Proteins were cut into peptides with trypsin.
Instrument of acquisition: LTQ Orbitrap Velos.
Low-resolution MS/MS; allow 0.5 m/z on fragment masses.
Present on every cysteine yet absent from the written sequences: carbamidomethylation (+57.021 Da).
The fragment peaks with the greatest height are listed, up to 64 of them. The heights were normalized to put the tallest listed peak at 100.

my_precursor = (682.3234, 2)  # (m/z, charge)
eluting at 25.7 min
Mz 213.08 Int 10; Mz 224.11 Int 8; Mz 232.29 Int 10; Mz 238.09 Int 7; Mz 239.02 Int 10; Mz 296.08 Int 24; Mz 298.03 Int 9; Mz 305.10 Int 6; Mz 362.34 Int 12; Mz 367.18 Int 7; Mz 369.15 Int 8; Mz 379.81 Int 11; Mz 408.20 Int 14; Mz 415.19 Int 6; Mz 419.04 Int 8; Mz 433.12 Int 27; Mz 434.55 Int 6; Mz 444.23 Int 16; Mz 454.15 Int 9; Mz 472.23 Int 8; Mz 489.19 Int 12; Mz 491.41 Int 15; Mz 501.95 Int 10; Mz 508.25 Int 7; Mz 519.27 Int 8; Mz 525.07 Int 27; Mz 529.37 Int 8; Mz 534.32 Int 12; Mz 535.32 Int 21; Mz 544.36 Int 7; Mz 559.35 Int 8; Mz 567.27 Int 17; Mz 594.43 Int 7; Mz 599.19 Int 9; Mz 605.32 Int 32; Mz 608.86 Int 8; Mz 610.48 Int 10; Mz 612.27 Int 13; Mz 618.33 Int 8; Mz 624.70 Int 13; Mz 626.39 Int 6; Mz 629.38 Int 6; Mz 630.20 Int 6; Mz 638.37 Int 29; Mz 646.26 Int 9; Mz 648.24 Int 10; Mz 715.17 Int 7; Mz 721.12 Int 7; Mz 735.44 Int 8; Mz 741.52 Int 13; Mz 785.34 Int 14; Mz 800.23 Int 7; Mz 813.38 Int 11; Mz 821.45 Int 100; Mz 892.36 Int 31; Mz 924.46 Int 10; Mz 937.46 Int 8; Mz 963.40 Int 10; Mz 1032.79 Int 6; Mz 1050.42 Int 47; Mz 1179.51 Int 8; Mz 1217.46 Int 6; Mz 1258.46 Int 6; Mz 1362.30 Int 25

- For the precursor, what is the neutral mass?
  (m/z − 1.00728) × 2 = 1362.632 Da.

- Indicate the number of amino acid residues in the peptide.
  The peptide is 14 residues long.

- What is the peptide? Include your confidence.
  PSESAASEATASQK (prob. 0.99)

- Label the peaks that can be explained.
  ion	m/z
y8	821.45
y11	1050.42
y6	605.32
y9	892.36
b6-H2O	525.07
y4	433.12
b3-H2O	296.08
a5	444.23
b7-H2O	612.27
y3	362.34
y5	534.32
y10	963.40
b5-H2O	454.15
b5	472.23
y12	1179.51
b7	630.20
b13	1217.46
y4-H2O	415.19

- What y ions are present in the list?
  y3, y4, y5, y6, y8, y9, y10, y11 and y12.

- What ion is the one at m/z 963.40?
  The peak at m/z 963.40 is assigned to y10, which represents the last 10 residues (AASEATASQK), charge 1+.